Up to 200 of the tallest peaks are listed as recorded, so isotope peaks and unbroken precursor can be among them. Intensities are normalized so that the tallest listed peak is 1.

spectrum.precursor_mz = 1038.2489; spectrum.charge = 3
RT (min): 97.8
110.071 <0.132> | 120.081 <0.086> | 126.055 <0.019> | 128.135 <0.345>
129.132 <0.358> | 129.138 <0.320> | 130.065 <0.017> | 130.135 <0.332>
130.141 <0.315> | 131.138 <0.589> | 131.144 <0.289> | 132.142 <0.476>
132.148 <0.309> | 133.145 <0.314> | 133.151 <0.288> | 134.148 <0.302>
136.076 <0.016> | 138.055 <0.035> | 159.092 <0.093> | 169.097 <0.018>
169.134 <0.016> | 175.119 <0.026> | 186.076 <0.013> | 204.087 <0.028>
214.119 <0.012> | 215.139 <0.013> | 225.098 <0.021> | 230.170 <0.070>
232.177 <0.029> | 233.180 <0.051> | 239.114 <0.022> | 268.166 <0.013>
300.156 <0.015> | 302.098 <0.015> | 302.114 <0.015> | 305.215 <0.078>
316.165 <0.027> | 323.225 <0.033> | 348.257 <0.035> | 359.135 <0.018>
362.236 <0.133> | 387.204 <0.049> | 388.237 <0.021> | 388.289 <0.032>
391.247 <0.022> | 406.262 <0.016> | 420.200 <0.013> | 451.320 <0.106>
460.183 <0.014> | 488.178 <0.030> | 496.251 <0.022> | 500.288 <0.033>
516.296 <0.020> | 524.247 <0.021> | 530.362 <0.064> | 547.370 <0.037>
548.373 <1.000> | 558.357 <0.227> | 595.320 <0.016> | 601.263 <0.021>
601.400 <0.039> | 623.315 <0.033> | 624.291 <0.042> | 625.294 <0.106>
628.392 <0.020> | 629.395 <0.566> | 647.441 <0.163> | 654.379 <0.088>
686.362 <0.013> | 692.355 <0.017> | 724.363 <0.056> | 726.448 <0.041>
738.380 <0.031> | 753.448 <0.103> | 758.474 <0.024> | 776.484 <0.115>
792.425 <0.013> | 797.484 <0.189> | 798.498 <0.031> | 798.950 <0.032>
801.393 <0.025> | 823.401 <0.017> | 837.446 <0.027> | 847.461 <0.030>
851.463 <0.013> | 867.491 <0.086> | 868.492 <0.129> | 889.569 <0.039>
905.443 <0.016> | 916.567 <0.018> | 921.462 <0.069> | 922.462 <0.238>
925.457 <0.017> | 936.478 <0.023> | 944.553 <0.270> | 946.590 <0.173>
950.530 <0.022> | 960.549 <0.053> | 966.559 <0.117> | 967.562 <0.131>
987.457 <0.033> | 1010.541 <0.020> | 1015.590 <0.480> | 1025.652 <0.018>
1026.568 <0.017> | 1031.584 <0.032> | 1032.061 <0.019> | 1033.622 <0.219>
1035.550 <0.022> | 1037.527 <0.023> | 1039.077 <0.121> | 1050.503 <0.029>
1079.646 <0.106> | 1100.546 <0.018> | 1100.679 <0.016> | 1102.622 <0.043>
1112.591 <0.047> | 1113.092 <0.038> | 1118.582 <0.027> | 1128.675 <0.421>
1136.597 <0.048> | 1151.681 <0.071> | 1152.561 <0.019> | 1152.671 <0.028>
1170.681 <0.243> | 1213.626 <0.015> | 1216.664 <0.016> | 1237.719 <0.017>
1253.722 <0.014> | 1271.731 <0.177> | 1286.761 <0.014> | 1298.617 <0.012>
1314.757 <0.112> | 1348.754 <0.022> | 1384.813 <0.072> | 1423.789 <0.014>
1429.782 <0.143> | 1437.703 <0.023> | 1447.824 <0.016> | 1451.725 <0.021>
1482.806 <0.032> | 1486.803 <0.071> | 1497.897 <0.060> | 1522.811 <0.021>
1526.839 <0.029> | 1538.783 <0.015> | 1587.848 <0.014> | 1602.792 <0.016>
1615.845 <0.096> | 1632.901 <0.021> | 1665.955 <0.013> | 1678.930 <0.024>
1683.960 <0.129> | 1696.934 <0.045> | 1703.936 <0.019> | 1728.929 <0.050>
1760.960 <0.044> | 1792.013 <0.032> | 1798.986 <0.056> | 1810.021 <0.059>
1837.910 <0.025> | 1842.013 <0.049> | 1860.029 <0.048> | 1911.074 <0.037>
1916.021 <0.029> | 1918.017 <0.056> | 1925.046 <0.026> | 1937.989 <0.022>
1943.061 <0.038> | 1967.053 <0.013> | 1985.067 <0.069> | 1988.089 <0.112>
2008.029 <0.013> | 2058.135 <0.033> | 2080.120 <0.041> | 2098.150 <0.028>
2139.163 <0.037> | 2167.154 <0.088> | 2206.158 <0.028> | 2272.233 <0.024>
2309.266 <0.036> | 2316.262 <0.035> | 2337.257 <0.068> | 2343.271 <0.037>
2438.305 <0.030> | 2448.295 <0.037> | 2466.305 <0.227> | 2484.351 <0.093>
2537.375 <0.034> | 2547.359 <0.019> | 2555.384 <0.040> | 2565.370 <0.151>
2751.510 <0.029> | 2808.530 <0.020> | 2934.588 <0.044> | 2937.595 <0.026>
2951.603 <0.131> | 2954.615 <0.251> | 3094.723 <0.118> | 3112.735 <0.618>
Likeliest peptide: (+304.21)-GPVAPAFALWDGELLTHSGLEVPK(+304.21) - firm, 99%
Chemical formula: C133[13C]14H228N30[15N]4O39 | Monoisotopic mass: 3111.7254 Da | Error: -0.2 ppm | Matched intensity: 74% | Bond coverage: 22 of 23 | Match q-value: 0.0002 | Species: Rattus norvegicus | Precursor neutral mass: 3111.725 Da
Peak assignments: Imm-H 110.071, Imm-F 120.081, tag reporter 128.135, tag reporter 129.132, tag reporter 129.138, tag reporter 130.135, tag reporter 130.141, tag reporter 131.138, tag reporter 131.144, tag reporter 132.142, tag reporter 132.148, tag reporter 133.145, tag reporter 133.151, tag reporter 134.148, Imm-W 159.092, int(AP) 169.097, int(LT) 215.139, int(HS) 225.098, int(TH) 239.114, int(PVA) 268.166, int(GEL) 300.156, int(DGE) 302.098, int(WD) 302.114, whole tag 305.215, int(PAF) 316.165, int(WDG) 359.135, b1+ 362.236, int(APAF) 387.204, y1+ 451.320, int(WDGE) 488.178, int(PAFAL) 500.288, a3+ 530.362, y2+ 548.373, b3+ 558.357, a4+ 601.400, b4+ 629.395, y3+ 647.441, int(PAFALW) 686.362, b5+ 726.448, y4-H2O+ 758.474, y4+ 776.484, b6+ 797.484, y5+ 889.569, b7+ 944.553, y6+ 946.590, b8+ 1015.590, y7+ 1033.622, a9+ 1100.679, b19++ 1112.591, b19++ iso1 1113.092, b9+ 1128.675, y8-H2O+ 1152.671, y8+ 1170.681, y9-H2O+ 1253.722, y9+ 1271.731, a10+ 1286.761, b10+ 1314.757, y10+ 1384.813, b11+ 1429.782, b12+ 1486.803, y11+ 1497.897, a13+ 1587.848, b13+ 1615.845, y13-H2O+ 1665.955, y13+ 1683.960, b14+ 1728.929, y14+ 1798.986, b15+ 1842.013, b16-H2O+ 1925.046, b16+ 1943.061, y15-H2O+ 1967.053, y15+ 1985.067, b17+ 2080.120, y16+ 2098.150, a18+ 2139.163, b18+ 2167.154, b19-H2O+ 2206.158, a20+ 2309.266, y18+ 2316.262, b20+ 2337.257, a21+ 2438.305, b21-H2O+ 2448.295, b21+ 2466.305, y20+ 2484.351, y21-H2O+ 2537.375, b22-H2O+ 2547.359, y21+ 2555.384, b22+ 2565.370, y23+ 2751.510, p+ 3112.735
Likely co-fragmented peptide: (+304.21)-TTFVNVIASGQFNEDM(+15.99)IPTVGFNMR, charge 3, m/z 1036.85; its peaks: y1+ 175.119, y3+ 420.200, y5+ 624.291, b3+ 654.379, b4+ 753.448, b5+ 867.491, y8+ 921.462, b6+ 966.559, b7+ 1079.646, b9+ 1237.719

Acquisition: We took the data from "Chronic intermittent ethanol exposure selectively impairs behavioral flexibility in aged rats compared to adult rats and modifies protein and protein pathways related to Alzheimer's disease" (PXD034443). The biological material was derived from Rattus norvegicus. Conditions of this sample: material: hippocampus; time: aged (70 weeks old at start); tmt mix: ethanol gavage and water gavage rats; fraction: 10. The digest was prepared with trypsin. The instrument used was Q Exactive HF.